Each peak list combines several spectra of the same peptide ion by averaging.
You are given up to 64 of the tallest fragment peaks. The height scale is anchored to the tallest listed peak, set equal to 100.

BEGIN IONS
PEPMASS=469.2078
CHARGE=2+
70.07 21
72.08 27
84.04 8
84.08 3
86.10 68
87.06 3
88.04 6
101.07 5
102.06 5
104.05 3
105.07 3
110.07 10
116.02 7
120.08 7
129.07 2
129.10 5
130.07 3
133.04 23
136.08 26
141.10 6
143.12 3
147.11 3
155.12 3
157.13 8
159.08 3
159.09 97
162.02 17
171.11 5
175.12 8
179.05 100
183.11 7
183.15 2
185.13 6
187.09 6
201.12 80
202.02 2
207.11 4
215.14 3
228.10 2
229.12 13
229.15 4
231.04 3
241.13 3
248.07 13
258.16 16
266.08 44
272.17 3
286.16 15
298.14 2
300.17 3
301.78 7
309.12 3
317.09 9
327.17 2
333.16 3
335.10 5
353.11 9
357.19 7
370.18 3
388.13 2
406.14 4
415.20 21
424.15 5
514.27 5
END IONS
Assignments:
179.05	y1 +C[+57.0215]
266.08	y2 +S
353.11	y3 +S
424.15	y4 +A
229.12	b2 +DL
415.20	b3 +W
514.27	b4 +V
248.07	y2-H2O
335.10	y3-H2O
406.14	y4-H2O
88.04	a1
201.12	a2
143.12	internal VA-CO
159.08	internal AS
171.11	internal VA
258.16	internal WV-CO
272.17	internal LW-CO
286.16	internal WV
300.17	internal LW
357.19	internal WVA
72.08	V immonium
86.10	L/I immonium
133.04	C(cam) immonium
159.09	W immonium
Top hit: DLWVASSC[+57.0215]
Assignment confidence: 0.99
Lower-ranked matches: none
Modifications: carbamidomethylation on C8
Elemental formula: C40H60N10O14S
Matched intensity: 71%
Bonds covered: 6 of 7
Source protein: 5-methyltetrahydropteroyltriglutamate--homocysteine methyltransferase (metE, P25665)
Location: 316-323
Taxon: Escherichia coli
Stretches of unproven order: D1-L2

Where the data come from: The sample analysed here came from Escherichia coli. Acquired with HCD fragmentation.